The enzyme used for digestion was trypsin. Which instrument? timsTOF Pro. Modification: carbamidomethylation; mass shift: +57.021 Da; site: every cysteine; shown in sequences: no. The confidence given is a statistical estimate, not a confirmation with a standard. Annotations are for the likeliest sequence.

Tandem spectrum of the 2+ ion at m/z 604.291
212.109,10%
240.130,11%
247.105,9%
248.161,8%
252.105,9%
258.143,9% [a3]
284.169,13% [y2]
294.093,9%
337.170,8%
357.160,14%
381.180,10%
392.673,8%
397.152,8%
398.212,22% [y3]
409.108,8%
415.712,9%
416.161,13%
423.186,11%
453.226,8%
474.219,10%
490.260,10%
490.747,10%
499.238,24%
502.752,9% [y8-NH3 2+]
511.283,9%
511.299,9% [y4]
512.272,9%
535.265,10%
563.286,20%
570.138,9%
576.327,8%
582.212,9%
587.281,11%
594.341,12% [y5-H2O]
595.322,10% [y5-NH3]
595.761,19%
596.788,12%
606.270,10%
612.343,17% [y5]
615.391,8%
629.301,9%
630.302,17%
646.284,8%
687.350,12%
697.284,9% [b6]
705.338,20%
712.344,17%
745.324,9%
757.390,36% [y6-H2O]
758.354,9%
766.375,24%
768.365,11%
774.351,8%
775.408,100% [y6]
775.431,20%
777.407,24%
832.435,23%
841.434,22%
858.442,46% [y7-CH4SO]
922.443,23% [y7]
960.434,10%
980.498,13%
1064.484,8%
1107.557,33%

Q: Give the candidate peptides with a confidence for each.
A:
#1 EGVM[Oxidation]YTINHK [99%]

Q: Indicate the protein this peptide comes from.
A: Ependymin (GSONMT00048924001, A0A060XNH5, Oncorhynchus mykiss), residues 77 to 86; the same sequence is also encoded elsewhere (other genes: 3).

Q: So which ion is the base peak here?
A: The ion y6 gives the peak at m/z 775.408; it corresponds to the last 6 residues (YTINHK), charge 1+.

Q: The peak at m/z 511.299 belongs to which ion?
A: The peak at m/z 511.299 is the ion y4, which here means the last 4 residues (INHK), charge 1+.

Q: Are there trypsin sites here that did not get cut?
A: Count: 0.